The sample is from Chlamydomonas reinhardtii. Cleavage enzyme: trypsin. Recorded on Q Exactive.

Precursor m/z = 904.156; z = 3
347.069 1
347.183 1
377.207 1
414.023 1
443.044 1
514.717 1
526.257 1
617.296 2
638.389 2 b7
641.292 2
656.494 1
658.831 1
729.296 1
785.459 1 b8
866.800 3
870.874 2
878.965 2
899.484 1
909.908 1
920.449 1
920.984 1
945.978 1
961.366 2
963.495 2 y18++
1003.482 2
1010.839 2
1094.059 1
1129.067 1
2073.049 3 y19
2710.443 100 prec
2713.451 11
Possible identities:
- LPGSGLIFGLPVVLDTNNEAVKEGDR (0.60)